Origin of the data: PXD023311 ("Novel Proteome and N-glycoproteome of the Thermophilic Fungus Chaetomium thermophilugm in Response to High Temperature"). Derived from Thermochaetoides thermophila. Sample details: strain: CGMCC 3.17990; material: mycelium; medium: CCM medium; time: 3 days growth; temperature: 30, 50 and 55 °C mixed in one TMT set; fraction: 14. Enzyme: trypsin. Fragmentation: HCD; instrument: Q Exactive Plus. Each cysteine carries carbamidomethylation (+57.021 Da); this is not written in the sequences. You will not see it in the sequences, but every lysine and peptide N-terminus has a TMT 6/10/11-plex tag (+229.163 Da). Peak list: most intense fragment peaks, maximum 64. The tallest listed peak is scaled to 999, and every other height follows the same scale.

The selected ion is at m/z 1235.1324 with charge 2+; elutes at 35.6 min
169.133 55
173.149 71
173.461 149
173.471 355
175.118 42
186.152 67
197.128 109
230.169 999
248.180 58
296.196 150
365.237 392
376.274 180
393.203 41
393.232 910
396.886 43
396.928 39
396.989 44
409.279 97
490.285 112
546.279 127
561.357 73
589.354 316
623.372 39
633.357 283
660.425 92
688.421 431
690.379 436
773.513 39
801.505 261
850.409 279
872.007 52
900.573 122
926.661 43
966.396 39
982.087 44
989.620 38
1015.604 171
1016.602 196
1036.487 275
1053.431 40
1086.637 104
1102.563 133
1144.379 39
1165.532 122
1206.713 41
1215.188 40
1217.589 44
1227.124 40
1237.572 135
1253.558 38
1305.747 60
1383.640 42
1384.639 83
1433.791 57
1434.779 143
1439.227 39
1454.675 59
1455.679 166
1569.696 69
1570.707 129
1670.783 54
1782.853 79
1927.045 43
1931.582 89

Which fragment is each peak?
169.133  PV-CO internal
197.128  PV internal
230.169  intact tag
296.196  PVV internal
365.237  a1
376.274  y1
393.232  b1
409.279  PVVI internal
490.285  b2
561.357  a3
589.354  b3
623.372  PVVIVD internal
633.357  y3
660.425  a4
688.421  b4
690.379  y4
773.513  a5
801.505  b5
850.409  y5
900.573  b6
1015.604  b7
1016.602  b7 13C
1036.487  y6
1086.637  b8
1165.532  y7
1383.640  y9
1433.791  b11
1454.675  y10
1569.696  y11
1570.707  y11 13C

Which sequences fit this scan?
- YPVVIVDAFAEWCGPCK (confidence 99%)

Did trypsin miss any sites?
None.

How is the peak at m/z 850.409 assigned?
The ion at m/z 850.409 is y5, corresponding to the last 5 residues (CGPCK), charge 1+.

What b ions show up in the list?
b1, b2, b3, b4, b5, b6, b7, b8 and b11.

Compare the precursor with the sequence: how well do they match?
-5.5 ppm, based on a calculated m/z of 1235.1392.